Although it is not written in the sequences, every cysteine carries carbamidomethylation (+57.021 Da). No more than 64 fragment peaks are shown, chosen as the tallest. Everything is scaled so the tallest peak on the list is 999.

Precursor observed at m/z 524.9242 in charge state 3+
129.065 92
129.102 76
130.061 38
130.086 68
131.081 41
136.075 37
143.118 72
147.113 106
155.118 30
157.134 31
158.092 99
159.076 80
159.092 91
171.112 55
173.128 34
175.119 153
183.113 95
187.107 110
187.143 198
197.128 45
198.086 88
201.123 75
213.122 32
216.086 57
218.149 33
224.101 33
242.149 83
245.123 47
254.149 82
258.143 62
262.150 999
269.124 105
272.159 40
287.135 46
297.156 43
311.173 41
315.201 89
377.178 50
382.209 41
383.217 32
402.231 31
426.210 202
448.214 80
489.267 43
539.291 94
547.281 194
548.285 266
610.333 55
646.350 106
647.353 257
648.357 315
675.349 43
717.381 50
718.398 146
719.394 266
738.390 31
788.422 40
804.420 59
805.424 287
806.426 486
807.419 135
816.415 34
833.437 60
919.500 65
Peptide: RPGDIAQCWSSPAK (confidence 90%)
Formula: C67H105N21O21S
Precursor mass error: -0.4 ppm
Bonds covered: 10 of 13
Precursor neutral mass: 1571.751 Da
Order taken from the database: R1-D4
Fragment annotation:
y1-H2O	129.102
y1-NH3	130.086
y1	147.113
imm W	159.092
y2-NH3	201.123
y2	218.149
b6-NH3++	297.156
y3	315.201
y4	402.231
b4	426.210
y5	489.267
b5	539.291
b6	610.333
y6	675.349
b7	738.390

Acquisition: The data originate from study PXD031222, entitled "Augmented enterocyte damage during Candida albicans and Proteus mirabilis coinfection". Species listed for the study: Candida albicans and Proteus mirabilis HI4320. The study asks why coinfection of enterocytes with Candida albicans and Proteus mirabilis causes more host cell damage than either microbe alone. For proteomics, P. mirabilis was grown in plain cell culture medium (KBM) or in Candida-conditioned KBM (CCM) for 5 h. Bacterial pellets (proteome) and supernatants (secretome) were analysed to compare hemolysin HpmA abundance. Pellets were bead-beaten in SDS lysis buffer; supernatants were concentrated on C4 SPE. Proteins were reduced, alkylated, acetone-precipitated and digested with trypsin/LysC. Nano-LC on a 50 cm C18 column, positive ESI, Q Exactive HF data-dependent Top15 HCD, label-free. Recorded for this sample: strain: HI4320; medium: KBM cell culture medium; treatment: none (unconditioned medium); time: 5 h. Cleavage enzyme: trypsin. These spectra were measured on Q Exactive HF.